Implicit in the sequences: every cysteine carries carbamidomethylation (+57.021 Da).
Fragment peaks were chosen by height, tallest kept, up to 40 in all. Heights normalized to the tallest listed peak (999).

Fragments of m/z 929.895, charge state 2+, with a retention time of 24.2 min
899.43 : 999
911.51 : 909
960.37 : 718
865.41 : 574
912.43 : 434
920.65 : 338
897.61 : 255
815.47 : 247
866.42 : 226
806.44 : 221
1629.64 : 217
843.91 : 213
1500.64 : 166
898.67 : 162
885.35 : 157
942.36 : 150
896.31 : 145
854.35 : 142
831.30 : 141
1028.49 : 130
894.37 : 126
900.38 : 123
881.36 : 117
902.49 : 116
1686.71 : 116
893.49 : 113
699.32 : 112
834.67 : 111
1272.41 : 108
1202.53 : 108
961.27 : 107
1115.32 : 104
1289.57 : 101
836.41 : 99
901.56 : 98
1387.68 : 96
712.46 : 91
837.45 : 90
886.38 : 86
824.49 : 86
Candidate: GHM(ox)DLSSSEPSQDIEGPG
Match probability: 0.99
PTMs: oxidation on M3 | Chemical formula: C74H115N21O33S | Calculated monoisotopic mass: 1857.7687 Da | Explained intensity: 47% | Bonds covered: 8 of 17
Fragment matches:
899.43 : 999 "y9"
911.51 : 909 "unknown"
960.37 : 718 "b9"
865.41 : 574 "unknown"
912.43 : 434 "unknown"
920.65 : 338 "prec-H2O 2+"
897.61 : 255 "unknown"
815.47 : 247 "b15 2+"
866.42 : 226 "unknown"
806.44 : 221 "unknown"
1629.64 : 217 "b15"
843.91 : 213 "b16 2+"
1500.64 : 166 "b14"
898.67 : 162 "unknown"
885.35 : 157 "unknown"
942.36 : 150 "b9-H2O"
896.31 : 145 "unknown"
854.35 : 142 "unknown"
831.30 : 141 "b8"
1028.49 : 130 "y10"
894.37 : 126 "unknown"
900.38 : 123 "y9 M+1"
881.36 : 117 "y9-H2O"
902.49 : 116 "unknown"
1686.71 : 116 "b16"
893.49 : 113 "unknown"
699.32 : 112 "unknown"
834.67 : 111 "unknown"
1272.41 : 108 "unknown"
1202.53 : 108 "y12"
961.27 : 107 "b9 M+1"
1115.32 : 104 "unknown"
1289.57 : 101 "y13"
836.41 : 99 "unknown"
901.56 : 98 "unknown"
1387.68 : 96 "b13"
712.46 : 91 "unknown"
837.45 : 90 "unknown"
886.38 : 86 "unknown"
824.49 : 86 "unknown"

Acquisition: Fragmentation was carried out by CID, with Orbitrap Fusion ETD as the instrument. Fragments were measured at unit resolution, so match them within 0.5 m/z. Material: synthetic peptides.